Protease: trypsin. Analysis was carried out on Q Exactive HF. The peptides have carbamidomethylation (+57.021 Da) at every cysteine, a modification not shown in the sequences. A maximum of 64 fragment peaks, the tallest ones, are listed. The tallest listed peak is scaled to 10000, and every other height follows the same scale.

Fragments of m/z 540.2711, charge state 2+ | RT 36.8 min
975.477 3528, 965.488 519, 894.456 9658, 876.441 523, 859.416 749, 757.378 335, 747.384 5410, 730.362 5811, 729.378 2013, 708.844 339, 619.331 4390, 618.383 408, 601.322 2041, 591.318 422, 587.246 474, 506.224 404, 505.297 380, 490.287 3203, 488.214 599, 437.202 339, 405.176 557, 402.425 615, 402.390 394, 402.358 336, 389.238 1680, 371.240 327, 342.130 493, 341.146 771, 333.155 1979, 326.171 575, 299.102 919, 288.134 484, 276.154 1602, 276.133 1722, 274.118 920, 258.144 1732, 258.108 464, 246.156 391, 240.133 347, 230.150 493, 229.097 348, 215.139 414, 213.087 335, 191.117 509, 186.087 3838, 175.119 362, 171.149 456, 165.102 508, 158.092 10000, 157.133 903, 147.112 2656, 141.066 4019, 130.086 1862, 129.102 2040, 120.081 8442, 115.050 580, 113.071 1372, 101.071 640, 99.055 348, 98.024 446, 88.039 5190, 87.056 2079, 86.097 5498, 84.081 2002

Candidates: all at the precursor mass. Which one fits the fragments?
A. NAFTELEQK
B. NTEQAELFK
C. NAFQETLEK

C, sequence NAFQETLEK.

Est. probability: 0.99
What each peak is:
- imm. K-NH3, 84.081
- imm. L/I, 86.097
- a1, 87.056
- imm. Q, 101.071
- imm. F, 120.081
- y1-H2O, 129.102
- y1-NH3, 130.086
- y1, 147.112
- a2, 158.092
- b2, 186.087
- internal TL, 215.139
- internal QE, 258.108
- y2-H2O, 258.144
- internal FQ, 276.133
- y2, 276.154
- b3, 333.155
- y3, 389.238
- internal FQE, 405.176
- y4, 490.287
- internal FQET, 506.224
- y5-H2O, 601.322
- y5, 619.331
- y6-H2O, 729.378
- y6-NH3, 730.362
- y6, 747.384
- y7-H2O, 876.441
- y7, 894.456
- y8, 965.488